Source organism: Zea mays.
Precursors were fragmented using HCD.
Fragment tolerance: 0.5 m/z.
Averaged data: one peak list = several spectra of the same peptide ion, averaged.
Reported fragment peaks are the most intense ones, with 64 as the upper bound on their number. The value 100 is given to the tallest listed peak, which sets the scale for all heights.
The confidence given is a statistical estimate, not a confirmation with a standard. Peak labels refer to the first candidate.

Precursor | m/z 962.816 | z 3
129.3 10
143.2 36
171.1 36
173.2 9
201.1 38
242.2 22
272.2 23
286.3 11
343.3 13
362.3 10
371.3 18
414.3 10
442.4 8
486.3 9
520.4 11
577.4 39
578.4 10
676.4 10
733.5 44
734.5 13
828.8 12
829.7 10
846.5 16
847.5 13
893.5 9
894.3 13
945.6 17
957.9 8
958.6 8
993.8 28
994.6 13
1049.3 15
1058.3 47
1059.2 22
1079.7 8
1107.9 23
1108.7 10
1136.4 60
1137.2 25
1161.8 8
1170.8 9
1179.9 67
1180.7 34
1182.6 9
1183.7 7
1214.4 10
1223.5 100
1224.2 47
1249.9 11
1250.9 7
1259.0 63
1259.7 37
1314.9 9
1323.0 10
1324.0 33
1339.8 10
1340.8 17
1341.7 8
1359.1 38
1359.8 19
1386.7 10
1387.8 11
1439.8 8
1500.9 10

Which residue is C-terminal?
Lysine, K.

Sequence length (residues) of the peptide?
The peptide is 30 residues long.

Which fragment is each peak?
y4+	362.3
y6+	520.4
y7+	577.4
y8+	676.4
y9+	733.5
y10+	846.5
y11+	945.6
y13+	1161.8
y16+	1500.9
y17++	828.8
y18++	893.5
y19++	957.9
y20++	993.8
y21++	1058.3
y22++	1107.9
y23++	1136.4
y24++	1179.9
y25++	1223.5
y26++	1259.0
y27++	1323.0
y28++	1359.1
b2+	171.1
b3+	242.2
b4+	371.3
b5+	442.4
b14+	1386.7
y21-H2O++	1049.3
y24-H2O++	1170.8
a2+	143.2
a4+	343.3
a5+	414.3
y7+ isotope	578.4
y9+ isotope	734.5

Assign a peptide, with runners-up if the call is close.
AVAEASSGVEAEERPELSEVIGVGGTGGTK
Match confidence: 99%

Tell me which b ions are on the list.
b2, b3, b4, b5 and b14.

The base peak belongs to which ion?
The peak at m/z 1223.5 is assigned to y25++, which represents the last 25 residues (SSGVEAEERPELSEVIGVGGTGGTK), charge 2+.

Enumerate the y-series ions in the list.
y4, y6, y7, y8, y9, y10, y11, y13, y16, y17, y18, y19, y20, y21, y22, y23, y24, y25, y26, y27 and y28.

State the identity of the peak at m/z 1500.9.
The signal at m/z 1500.9 corresponds to y16+, namely the last 16 residues (PELSEVIGVGGTGGTK), charge 1+.